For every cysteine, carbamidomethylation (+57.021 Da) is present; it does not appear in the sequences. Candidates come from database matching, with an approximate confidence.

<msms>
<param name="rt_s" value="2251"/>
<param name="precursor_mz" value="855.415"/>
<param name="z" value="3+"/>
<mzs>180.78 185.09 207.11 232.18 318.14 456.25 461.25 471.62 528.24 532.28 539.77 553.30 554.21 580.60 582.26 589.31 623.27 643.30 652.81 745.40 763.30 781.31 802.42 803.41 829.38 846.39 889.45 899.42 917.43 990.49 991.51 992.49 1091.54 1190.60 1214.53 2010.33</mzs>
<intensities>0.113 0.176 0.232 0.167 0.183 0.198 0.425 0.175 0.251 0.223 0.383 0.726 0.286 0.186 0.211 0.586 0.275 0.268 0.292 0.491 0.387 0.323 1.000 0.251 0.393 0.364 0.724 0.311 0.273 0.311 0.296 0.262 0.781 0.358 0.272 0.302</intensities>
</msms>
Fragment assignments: 802.42 (y10) | 1091.54 (y13) | 889.45 (y11) | 589.31 (y7) | 745.40 (y9) | 461.25 (y5) | 846.39 (b11) | 1190.60 (y14) | 899.42 (b12-H2O) | 990.49 (y12) | 917.43 (b12) | 1214.53 (b17-H2O) | 528.24 (b7-H2O) | 532.28 (y6)
Match: STAGTGASAAAAGGGGSAAVTTSGGVGAGAGTR
Conf.: strong, 90%
Calculated mass: 2563.2222 Da
Share of listed intensity explained: 51%
Bonds covered: 11 of 32
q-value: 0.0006
Protein's organism: Mus musculus
Order not fixed by the main ion series: S1-A11, G13-A19, G25-V26, G29-R33

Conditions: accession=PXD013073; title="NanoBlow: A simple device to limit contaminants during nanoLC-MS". Sample from Mus musculus. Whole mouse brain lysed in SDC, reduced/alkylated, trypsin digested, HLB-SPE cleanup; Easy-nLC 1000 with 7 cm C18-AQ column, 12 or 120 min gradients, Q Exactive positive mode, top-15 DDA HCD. Conditions of this sample: material: brain tryptic digest; dose: 100 ng peptide injected. Proteins were proteolysed with trypsin. Fragment spectra were generated by HCD and measured on Q Exactive.